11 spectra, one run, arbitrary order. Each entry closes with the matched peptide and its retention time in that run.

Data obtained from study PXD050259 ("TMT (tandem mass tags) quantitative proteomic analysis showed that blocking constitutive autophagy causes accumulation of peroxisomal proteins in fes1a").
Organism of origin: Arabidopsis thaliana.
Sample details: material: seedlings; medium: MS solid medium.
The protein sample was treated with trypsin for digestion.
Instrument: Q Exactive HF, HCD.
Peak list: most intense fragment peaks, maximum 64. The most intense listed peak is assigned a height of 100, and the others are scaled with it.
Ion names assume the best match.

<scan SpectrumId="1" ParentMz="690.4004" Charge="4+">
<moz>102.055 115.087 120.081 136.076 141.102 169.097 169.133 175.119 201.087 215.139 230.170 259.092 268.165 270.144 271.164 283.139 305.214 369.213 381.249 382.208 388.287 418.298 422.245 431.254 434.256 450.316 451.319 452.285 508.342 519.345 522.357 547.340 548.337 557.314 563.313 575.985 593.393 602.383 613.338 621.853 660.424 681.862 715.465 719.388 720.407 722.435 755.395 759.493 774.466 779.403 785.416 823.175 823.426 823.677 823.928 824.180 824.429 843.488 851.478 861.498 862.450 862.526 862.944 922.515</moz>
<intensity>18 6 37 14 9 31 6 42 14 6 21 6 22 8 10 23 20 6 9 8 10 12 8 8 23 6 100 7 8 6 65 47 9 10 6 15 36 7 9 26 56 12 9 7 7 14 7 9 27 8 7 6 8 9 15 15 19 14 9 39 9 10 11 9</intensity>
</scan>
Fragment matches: 451.32 y1 +K[+304.2071], 522.36 y2 +A, 593.39 y3 +A, 722.44 y4 +E, 851.48 y5 +E, 922.52 y6 +A, 434.26 b1 +[+304.2071]-E, 547.34 b2 +L, 660.42 b3 +I, 774.47 b4 +N, 861.50 b5 +S, 843.49 b5-H2O, 519.35 a2, 141.10 int PA-CO, 169.10 int PA, 201.09 int AE, 215.14 int LT, 259.09 int EE, 268.17 int PAV, 270.14 int TPA, 283.14 int PAN, 369.21 int TPAV, 381.25 int PAVL, 382.21 int PANV, 452.29 int PAVLA, 102.06 imm E, 305.21 whole tag
Sequence: [+304.2071]-ELINSPANVLTPAVLAEEAAK[+304.2071] [high, 99%]
Recorded at 77.9 min

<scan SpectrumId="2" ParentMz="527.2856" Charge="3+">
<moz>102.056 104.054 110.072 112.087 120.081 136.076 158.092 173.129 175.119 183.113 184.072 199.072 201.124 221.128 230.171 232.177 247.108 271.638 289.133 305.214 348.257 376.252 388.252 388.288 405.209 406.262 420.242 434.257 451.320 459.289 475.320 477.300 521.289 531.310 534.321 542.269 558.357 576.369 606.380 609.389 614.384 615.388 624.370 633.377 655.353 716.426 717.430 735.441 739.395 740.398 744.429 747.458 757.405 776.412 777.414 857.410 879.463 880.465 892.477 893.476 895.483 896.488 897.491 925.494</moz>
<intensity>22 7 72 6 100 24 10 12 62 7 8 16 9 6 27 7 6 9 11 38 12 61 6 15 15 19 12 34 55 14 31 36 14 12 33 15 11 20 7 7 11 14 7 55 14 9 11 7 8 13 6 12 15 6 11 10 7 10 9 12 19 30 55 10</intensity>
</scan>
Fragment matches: 175.12 y1 +R, 405.21 y3 +TE, 542.27 y4 +H, 271.64 y4^2, 655.35 y5 +L, 857.41 y7 +SD, 376.25 b1 +[+304.2071]-A, 475.32 b2 +V, 576.37 b3 +T, 925.49 b6 +FSD, 158.09 y1-NH3, 558.36 b3-H2O, 348.26 a1, 102.06 imm E, 110.07 imm H, 112.09 imm R-NH3, 120.08 imm F, 305.21 whole tag
Sequence: [+304.2071]-AVTFSDLHTER [high, 99%]
Recorded at 45.4 min

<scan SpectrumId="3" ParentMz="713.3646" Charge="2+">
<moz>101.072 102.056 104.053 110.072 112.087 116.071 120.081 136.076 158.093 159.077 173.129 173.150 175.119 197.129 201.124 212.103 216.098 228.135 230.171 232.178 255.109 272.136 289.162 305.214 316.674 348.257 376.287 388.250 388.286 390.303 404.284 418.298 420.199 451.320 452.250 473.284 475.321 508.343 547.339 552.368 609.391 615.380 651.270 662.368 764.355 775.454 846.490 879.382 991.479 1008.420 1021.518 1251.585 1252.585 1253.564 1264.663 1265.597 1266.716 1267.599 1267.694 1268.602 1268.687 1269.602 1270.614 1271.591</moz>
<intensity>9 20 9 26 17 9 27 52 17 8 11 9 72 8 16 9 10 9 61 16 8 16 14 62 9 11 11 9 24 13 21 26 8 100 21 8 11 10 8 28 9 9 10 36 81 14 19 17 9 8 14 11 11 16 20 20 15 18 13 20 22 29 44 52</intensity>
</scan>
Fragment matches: 175.12 y1 +R, 289.16 y2 +N, 420.20 y3 +M, 651.27 y5 +AC[+57.0215], 764.36 y6 +L, 879.38 y7 +D, 1008.42 y8 +E, 418.30 b1 +[+304.2071]-L, 547.34 b2 +E, 662.37 b3 +D, 775.45 b4 +L, 846.49 b5 +A, 158.09 y1-NH3, 272.14 y2-NH3, 390.30 a1, 102.06 imm E, 104.05 imm M, 112.09 imm R-NH3, 305.21 whole tag
Sequence: [+304.2071]-LEDLAC[+57.0215]MNR [high, 99%]
Recorded at 61.6 min

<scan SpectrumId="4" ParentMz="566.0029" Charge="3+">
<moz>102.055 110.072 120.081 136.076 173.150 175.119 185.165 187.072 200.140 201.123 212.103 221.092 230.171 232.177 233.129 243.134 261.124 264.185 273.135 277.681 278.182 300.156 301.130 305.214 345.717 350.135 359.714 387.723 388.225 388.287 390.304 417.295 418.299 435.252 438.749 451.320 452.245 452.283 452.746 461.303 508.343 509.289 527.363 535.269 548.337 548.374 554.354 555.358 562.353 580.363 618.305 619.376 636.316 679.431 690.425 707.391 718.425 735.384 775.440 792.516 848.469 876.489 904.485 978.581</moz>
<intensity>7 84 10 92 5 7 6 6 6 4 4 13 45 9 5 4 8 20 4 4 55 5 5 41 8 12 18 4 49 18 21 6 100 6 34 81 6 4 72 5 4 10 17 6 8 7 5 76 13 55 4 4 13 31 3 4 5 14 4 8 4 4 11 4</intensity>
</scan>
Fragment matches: 451.32 y1 +K[+304.2071], 580.36 y2 +E, 679.43 y3 +V, 792.52 y4 +L, 978.58 y6 +GE, 418.30 b1 +[+304.2071]-L, 555.36 b2 +H, 278.18 b2^2, 718.43 b3 +Y, 359.71 b3^2, 775.44 b4 +G, 388.23 b4^2, 904.49 b5 +E, 452.75 b5^2, 509.29 b6^2 +L, 562.35 y2-H2O, 390.30 a1, 527.36 a2, 690.43 a3, 876.49 a5, 187.07 int GE, 221.09 int YG, 243.13 int EL, 273.14 int HY-CO, 300.16 int GEL, 301.13 int HY, 350.14 int YGE, 102.06 imm E, 110.07 imm H, 136.08 imm Y, 305.21 whole tag
Sequence: [+304.2071]-LHYGELVEK[+304.2071] [high, 99%]
Recorded at 53.8 min

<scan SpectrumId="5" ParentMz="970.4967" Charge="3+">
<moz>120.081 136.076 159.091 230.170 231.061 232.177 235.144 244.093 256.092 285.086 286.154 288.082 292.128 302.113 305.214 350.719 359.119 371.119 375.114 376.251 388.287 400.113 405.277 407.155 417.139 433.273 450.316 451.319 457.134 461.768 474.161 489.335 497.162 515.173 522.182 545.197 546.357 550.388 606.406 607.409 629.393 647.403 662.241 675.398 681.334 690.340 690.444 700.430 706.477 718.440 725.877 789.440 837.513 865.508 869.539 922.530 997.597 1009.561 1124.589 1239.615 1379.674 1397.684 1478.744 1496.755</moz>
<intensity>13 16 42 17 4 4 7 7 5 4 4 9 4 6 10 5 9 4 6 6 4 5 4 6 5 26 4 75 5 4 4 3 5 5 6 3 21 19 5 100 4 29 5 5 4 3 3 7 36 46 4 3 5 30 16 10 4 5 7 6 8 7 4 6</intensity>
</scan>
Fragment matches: 451.32 y1 +K[+304.2071], 550.39 y2 +V, 607.41 y3 +G, 706.48 y4 +V, 869.54 y5 +Y, 997.60 y7 +GA, 433.27 b1 +[+304.2071]-Q, 546.36 b2 +L, 647.40 b3 +T, 718.44 b4 +A, 865.51 b5 +F, 922.53 b6 +G, 1009.56 b7 +S, 1124.59 b8 +D, 1239.62 b9 +D, 1397.68 b11 +GT, 1496.76 b12 +V, 629.39 b3-H2O, 700.43 b4-H2O, 1379.67 b11-H2O, 1478.74 b12-H2O, 405.28 a1, 690.44 a4, 837.51 a5, 231.06 int DD, 244.09 int DGA, 286.15 int VW, 288.08 int DDG, 292.13 int FGS, 302.11 int WD, 359.12 int DDGA, 375.11 int GSDD, 407.16 int FGSD, 417.14 int WDD, 474.16 int WDDG, 120.08 imm F, 136.08 imm Y, 159.09 imm W, 305.21 whole tag
Sequence: [+304.2071]-QLTAFGSDDGTVWDDGAYVGVK[+304.2071] [high, 99%]
Recorded at 76.3 min

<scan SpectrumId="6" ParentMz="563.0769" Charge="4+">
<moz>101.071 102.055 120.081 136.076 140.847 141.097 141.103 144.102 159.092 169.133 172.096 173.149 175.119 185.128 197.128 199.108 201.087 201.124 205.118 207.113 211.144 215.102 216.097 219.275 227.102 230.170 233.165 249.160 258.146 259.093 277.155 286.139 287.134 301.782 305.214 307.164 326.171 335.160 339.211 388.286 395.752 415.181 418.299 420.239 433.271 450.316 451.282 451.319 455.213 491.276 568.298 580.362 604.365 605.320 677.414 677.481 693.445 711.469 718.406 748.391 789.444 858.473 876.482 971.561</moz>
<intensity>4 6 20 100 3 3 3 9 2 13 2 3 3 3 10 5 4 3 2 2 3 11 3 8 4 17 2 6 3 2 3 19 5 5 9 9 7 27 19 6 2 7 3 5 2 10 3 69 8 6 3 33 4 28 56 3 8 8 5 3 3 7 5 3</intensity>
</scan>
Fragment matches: 451.32 y1 +K[+304.2071], 580.36 y2 +E, 693.45 y3 +I, 420.24 b1 +[+304.2071]-D, 491.28 b2 +A, 605.32 b3 +N, 718.41 b4 +L, 789.44 b5 +A, 876.48 b6 +S, 858.47 b6-H2O, 971.56 b7-H2O, 326.17 int PVE, 455.21 int PVEE, 568.30 int PVEEL, 102.06 imm E, 305.21 whole tag
Sequence: [+304.2071]-DANLASIPVEELIEK[+304.2071] [high, 99%]
Recorded at 77.7 min

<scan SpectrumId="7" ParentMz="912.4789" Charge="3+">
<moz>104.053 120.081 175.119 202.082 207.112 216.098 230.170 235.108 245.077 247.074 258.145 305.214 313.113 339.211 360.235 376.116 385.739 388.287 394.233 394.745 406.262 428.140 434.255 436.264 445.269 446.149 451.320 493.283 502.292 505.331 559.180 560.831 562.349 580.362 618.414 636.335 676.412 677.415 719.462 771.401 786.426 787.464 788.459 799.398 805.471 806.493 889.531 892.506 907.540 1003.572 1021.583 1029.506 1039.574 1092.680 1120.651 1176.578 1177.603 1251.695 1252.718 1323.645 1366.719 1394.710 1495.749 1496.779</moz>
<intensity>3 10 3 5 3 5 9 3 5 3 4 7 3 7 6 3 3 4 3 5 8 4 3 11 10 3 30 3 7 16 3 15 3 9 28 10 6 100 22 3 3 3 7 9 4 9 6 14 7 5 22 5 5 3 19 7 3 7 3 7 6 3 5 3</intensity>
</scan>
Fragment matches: 451.32 y1 +K[+304.2071], 580.36 y2 +E, 677.42 y3 +P, 339.21 y3^2, 805.47 y4 +Q, 892.51 y5 +S, 1039.57 y6 +F, 406.26 b1 +[+304.2071]-T, 505.33 b2 +V, 618.41 b3 +L, 719.46 b4 +T, 806.49 b5 +S, 907.54 b6 +T, 1021.58 b7 +N, 1120.65 b8 +V, 1251.70 b9 +M, 1366.72 b10 +D, 1495.75 b11 +E, 562.35 y2-H2O, 787.46 y4-H2O, 394.23 y4-H2O^2, 889.53 b6-H2O, 1003.57 b7-H2O, 202.08 int NS, 207.11 int SF-CO, 216.10 int TN, 235.11 int SF, 245.08 int DE, 247.07 int MD, 376.12 int MDE, 446.15 int DENS, 104.05 imm M, 120.08 imm F, 305.21 whole tag
Sequence: [+304.2071]-TVLTSTNVMDENSFSQPEK[+304.2071] [fairly high, 90%]
Recorded at 69.1 min

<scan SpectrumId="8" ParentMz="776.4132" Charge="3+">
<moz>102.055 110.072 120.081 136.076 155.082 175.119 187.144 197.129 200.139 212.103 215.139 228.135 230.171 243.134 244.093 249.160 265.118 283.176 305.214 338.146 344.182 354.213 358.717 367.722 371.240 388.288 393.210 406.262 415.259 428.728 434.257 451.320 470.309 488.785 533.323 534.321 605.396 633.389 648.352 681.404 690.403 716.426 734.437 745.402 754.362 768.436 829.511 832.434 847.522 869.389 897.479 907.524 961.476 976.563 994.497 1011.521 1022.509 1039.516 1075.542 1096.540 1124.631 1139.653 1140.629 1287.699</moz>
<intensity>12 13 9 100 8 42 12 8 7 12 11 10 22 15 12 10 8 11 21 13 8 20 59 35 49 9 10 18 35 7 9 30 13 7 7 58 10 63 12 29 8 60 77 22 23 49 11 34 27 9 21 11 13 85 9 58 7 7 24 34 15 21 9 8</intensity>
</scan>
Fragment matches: 175.12 y1 +R, 371.24 y3 +PV, 470.31 y4 +V, 745.40 y7 +GAM[+15.9949], 832.43 y8 +S, 961.48 y9 +E, 406.26 b1 +[+304.2071]-T, 534.32 b2 +Q, 633.39 b3 +V, 734.44 b4 +T, 847.52 b5 +I, 976.56 b6 +E, 354.21 y3-NH3, 681.40 y7-CH4SO, 768.44 y8-CH4SO, 897.48 y9-CH4SO, 1011.52 y10-CH4SO, 716.43 b4-H2O, 829.51 b5-H2O, 605.40 a3, 187.14 int TI-CO, 197.13 int VP, 200.14 int QV-CO, 215.14 int TI, 228.14 int QV, 243.13 int IE, 244.09 int NE, 344.18 int TIE, 102.06 imm E, 136.08 imm Y, 305.21 whole tag
Sequence: [+304.2071]-TQVTIEYINESGAM[+15.9949]VPVR [high, 99%]
Recorded at 67.3 min

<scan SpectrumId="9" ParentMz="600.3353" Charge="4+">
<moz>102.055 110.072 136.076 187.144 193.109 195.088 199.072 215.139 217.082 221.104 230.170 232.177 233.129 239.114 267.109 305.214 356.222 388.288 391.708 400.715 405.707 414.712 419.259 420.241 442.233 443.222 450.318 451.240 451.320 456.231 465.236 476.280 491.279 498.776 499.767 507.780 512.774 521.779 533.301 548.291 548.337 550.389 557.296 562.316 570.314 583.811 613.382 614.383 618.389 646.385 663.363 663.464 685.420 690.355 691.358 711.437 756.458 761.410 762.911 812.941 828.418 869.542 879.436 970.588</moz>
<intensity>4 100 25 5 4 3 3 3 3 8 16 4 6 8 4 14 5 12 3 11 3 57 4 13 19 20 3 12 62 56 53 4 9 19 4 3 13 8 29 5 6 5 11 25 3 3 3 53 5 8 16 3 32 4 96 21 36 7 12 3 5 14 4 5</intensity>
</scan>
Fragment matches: 451.32 y1 +K[+304.2071], 614.38 y2 +Y, 711.44 y3 +P, 356.22 y3^2, 419.26 b1 +[+304.2071]-N, 476.28 b2 +G, 533.30 b3 +G, 646.39 b4 +I, 761.41 b5 +D, 762.91 b9^2, 618.39 a4, 663.36 int DK[+304.2071]D, 136.08 imm Y, 305.21 whole tag
Sequence: [+304.2071]-NGGIDTDK[+304.2071]DYPYK[+304.2071] [high, 99%]
Probably mixed in: [+304.2071]-DAAEHTLAAYK[+304.2071] (3+), giving 491.28 b2, 562.32 b3, 685.42 y3, 691.36 b4, 756.46 y4, 828.42 b5, 869.54 y5, 970.59 y6
Recorded at 48.1 min

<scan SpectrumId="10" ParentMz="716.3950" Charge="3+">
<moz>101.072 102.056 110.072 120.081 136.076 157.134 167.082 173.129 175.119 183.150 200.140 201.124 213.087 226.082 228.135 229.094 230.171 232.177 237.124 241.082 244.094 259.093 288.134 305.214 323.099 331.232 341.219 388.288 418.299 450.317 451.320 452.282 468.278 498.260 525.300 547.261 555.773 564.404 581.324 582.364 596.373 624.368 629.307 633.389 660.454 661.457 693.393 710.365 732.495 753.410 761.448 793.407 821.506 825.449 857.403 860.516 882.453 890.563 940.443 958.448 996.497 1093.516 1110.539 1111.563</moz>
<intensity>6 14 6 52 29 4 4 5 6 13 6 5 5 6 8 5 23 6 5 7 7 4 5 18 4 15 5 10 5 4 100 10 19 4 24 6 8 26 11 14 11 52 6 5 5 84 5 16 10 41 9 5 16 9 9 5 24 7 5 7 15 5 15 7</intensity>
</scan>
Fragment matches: 451.32 y1 +K[+304.2071], 564.40 y2 +L, 661.46 y3 +P, 331.23 y3^2, 732.50 y4 +A, 890.56 y6 +GT, 468.28 b1 +[+304.2071]-Y, 525.30 b2 +G, 624.37 b3 +V, 753.41 b4 +E, 882.45 b5 +E, 996.50 b6 +N, 1110.54 b7 +N, 1093.52 b7-NH3, 596.37 a3, 226.08 int EN-H2O, 229.09 int NN, 241.08 int EE-H2O, 244.09 int EN, 259.09 int EE, 102.06 imm E, 120.08 imm F, 136.08 imm Y, 305.21 whole tag
Sequence: [+304.2071]-YGVEENNFGTAPLK[+304.2071] [high, 99%]
Recorded at 63.3 min

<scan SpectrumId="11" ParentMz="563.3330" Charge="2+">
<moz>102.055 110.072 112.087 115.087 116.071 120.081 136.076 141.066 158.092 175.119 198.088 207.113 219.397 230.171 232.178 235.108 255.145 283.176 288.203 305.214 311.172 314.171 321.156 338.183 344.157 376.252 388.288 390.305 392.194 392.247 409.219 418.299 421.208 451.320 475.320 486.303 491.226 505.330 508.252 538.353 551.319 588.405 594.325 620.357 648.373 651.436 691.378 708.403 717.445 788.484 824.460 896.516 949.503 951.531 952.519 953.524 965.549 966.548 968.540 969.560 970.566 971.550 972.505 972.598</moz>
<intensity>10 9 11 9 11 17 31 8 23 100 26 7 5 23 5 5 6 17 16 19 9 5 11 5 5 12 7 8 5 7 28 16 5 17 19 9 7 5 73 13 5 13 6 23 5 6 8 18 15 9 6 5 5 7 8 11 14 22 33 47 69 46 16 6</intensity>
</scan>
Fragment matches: 175.12 y1 +R, 338.18 y2 +Y, 409.22 y3 +A, 376.25 b1 +[+304.2071]-A, 475.32 b2 +V, 588.41 b3 +L, 717.45 b4 +E, 788.48 b5 +A, 158.09 y1-NH3, 321.16 y2-NH3, 392.19 y3-NH3, 314.17 int LEA, 102.06 imm E, 112.09 imm R-NH3, 136.08 imm Y, 305.21 whole tag
Sequence: [+304.2071]-AVLEAYR [high, 99%]
Recorded at 47.8 min